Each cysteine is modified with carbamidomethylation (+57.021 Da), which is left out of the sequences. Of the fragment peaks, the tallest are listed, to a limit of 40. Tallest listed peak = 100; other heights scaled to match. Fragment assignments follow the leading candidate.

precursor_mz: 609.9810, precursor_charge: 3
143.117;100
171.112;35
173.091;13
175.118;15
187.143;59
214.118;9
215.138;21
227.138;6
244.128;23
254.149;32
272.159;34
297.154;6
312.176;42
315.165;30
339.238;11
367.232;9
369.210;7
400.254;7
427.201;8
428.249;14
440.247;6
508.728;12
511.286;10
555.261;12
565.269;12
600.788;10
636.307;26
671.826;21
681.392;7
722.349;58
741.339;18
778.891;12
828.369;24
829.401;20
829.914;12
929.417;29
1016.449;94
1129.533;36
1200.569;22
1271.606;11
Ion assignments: {"175.12": "y1 +R", "312.18": "y2 +H", "427.20": "y3 +D", "555.26": "y4 +Q", "741.34": "y5 +W", "828.37": "y6 +S", "929.42": "y7 +T", "1016.45": "y8 +S", "508.73": "y8++", "1129.53": "y9 +I", "565.27": "y9++", "1200.57": "y10 +A", "600.79": "y10++", "1271.61": "y11 +A", "636.31": "y11++", "671.83": "y12++ +A", "722.35": "y13++ +T", "778.89": "y14++ +I", "171.11": "b2 +GI", "272.16": "b3 +T", "254.15": "b3-H2O", "367.23": "b4-H2O", "681.39": "b8-H2O", "143.12": "a2", "173.09": "int(TA)", "187.14": "int(IT-CO)", "214.12": "int(AAA)", "215.14": "int(IT)", "244.13": "int(TAA)", "315.17": "int(TAAA)"}
What it could be:
* GITITAAAISTSWQDHR [99%]
Chemical formula: C79H126N24O26
Calculated monoisotopic mass: 1826.9275 Da
Precursor error: -3.5 ppm
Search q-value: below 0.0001
Precursor neutral mass: 1826.921 Da

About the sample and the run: Sample conditions: organism: Synechococcus; treatment: cyanophage infection. Proteolysis was carried out with trypsin. MS2 spectra: HCD, acquired on Q Exactive.